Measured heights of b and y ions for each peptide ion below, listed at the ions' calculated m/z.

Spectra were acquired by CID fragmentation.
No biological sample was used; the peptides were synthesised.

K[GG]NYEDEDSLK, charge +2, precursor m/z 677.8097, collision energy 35
<peaks>
260.197;7 [y2]
347.229;25 [y3]
357.188;13 [b2]
462.256;16 [y4]
504.699;2 [b7²⁺]
520.251;19 [b3]
548.215;3 [b8²⁺]
591.298;37 [y5]
604.757;3 [b9²⁺]
649.294;62 [b4]
706.325;37 [y6]
764.321;20 [b5]
835.368;41 [y7]
893.364;9 [b6]
998.431;100 [y8]
1008.391;22 [b7]
1095.422;12 [b8]
1112.474;19 [y9]
1208.507;22 [b9]
</peaks>

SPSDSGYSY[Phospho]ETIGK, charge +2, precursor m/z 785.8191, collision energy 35
<peaks>
272.124;5 [b3]
317.218;9 [y3]
387.151;22 [b4]
418.266;16 [y4]
439.189;3 [y7²⁺]
474.183;14 [b5]
520.720;3 [y8²⁺]
531.205;8 [b6]
547.309;14 [y5]
592.747;6 [y10²⁺]
650.261;1 [y11²⁺]
694.268;44 [b7]
742.303;53 [y13²⁺]
790.338;5 [y6]
877.370;100 [y7]
1024.330;4 [b9]
1040.434;55 [y8]
1097.455;80 [y9]
1153.372;13 [b10]
1184.487;72 [y10]
1254.420;7 [b11]
1299.514;34 [y11]
1367.504;20 [b12]
1386.546;28 [y12]
1424.525;5 [b13]
</peaks>

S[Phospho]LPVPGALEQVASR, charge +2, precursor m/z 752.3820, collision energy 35
<peaks>
262.151;3 [y2]
281.090;2 [b2]
333.188;2 [y3]
378.142;1 [b3]
432.257;2 [y4]
477.211;11 [b4]
514.280;36 [y10²⁺]
560.315;3 [y5]
612.341;75 [y12²⁺]
689.358;4 [y6]
802.442;6 [y7]
873.479;2 [y8]
930.500;2 [y9]
1027.553;100 [y10]
1126.621;5 [y11]
1223.674;2 [y12]
</peaks>

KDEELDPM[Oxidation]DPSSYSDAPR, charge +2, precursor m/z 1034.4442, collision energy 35
<peaks>
343.209;7 [y3]
502.214;2 [b4]
545.268;2 [y5]
615.298;5 [b5]
669.785;2 [y12²⁺]
708.331;2 [y6]
730.325;82 [b6]
795.363;2 [y7]
882.395;1 [y8]
970.397;10 [y17²⁺]
974.414;3 [b8]
979.448;93 [y9]
1089.440;51 [b9]
1094.475;4 [y10]
1241.510;1 [y11]
1273.525;1 [b11]
1338.563;100 [y12]
1453.590;8 [y13]
1523.621;1 [b13]
1566.674;2 [y14]
1725.680;7 [b15]
1796.717;1 [b16]
1824.759;1 [y16]
</peaks>

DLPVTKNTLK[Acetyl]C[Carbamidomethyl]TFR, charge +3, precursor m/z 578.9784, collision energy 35
<peaks>
229.118;7 [b2]
377.189;4 [y5²⁺]
491.782;11 [b9²⁺]
655.848;11 [y10²⁺]
705.382;7 [y11²⁺]
753.371;100 [y5]
</peaks>

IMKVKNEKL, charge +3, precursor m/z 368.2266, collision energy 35
<peaks>
245.132;2 [b2]
260.197;2 [y2]
422.241;1 [b7²⁺]
429.774;46 [y7²⁺]
486.289;5 [b8²⁺]
495.294;100 [y8²⁺]
503.282;2 [y4]
730.446;3 [y6]
</peaks>

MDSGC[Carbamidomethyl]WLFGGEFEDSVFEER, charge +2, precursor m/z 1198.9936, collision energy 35
<peaks>
433.204;6 [y3]
551.159;2 [b5]
580.273;27 [y4]
679.341;6 [y5]
700.802;1 [y12²⁺]
737.238;6 [b6]
766.373;24 [y6]
830.878;1 [y14²⁺]
850.322;15 [b7]
881.400;23 [y7]
923.918;2 [y15²⁺]
997.391;25 [b8]
1003.933;2 [y16²⁺]
1010.443;17 [y8]
1032.444;5 [y17²⁺]
1054.412;5 [b9]
1075.960;6 [y18²⁺]
1111.434;5 [b10]
1133.473;5 [y19²⁺]
1157.511;40 [y9]
1240.476;11 [b11]
1286.554;13 [y10]
1343.575;30 [y11]
1387.545;8 [b12]
1400.596;100 [y12]
1516.587;8 [b13]
1547.665;85 [y13]
1631.614;10 [b14]
1660.749;22 [y14]
1718.646;2 [b15]
1817.715;7 [b16]
1846.828;9 [y15]
1964.783;4 [b17]
</peaks>